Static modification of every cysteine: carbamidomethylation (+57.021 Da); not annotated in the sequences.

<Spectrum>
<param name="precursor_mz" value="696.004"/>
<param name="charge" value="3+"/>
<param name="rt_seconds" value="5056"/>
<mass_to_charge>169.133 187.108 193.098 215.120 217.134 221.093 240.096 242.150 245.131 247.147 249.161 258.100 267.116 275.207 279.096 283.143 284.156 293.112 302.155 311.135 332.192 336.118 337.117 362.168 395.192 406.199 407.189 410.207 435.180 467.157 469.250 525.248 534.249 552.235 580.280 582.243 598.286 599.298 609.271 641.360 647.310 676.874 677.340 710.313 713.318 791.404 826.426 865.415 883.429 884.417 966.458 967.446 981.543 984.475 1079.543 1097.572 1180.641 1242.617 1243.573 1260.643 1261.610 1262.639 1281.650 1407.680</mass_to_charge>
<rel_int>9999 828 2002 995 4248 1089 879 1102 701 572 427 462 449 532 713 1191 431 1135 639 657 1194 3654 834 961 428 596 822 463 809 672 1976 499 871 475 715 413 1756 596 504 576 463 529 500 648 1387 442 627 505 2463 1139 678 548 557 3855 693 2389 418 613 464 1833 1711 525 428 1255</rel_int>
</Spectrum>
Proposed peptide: LMGYDVFYLTGLDEHGQK
Estimated confidence: 0.99
Close rivals: n/a
Modified residues: none; Elemental formula: C95H140N22O29S; Share of listed intensity explained: 53%; Measured neutral mass: 2084.990 Da; Residues whose order the peaks leave open: L1-M2, Y4-V6, G11-L12, G16-K18
Marked peaks: 193.098 -> GY-CO internal | 217.134 -> a2+ | 221.093 -> GY internal | 245.131 -> b2+ | 279.096 -> YD internal | 302.155 -> b3+ | 332.192 -> y3+ | 336.118 -> GYD internal | 362.168 -> DVF internal | 410.207 -> VFY internal | 467.157 -> MGYD internal | 469.250 -> y4+ | 580.280 -> y5-H2O+ | 598.286 -> y5+ | 713.318 -> y6+ | 865.415 -> y8-H2O+ | 883.429 -> y8+ | 884.417 -> y15-NH3++ | 966.458 -> y9-H2O+ | 967.446 -> y9-NH3+ | 984.475 -> y9+ | 1079.543 -> y10-H2O+ | 1097.572 -> y10+ | 1242.617 -> y11-H2O+ | 1243.573 -> y11-NH3+ | 1260.643 -> y11+ | 1407.680 -> y12+

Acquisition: The study's record names Streptococcus pneumoniae TIGR4 and Streptococcus pneumoniae D39. The sample: strain: TIGR4; genotype: wild type; material: cell lysate; extract: size-exclusion fractions 4-5, >10 kDa, SDS-PAGE band. Protease used: trypsin. Run on Q Exactive HF.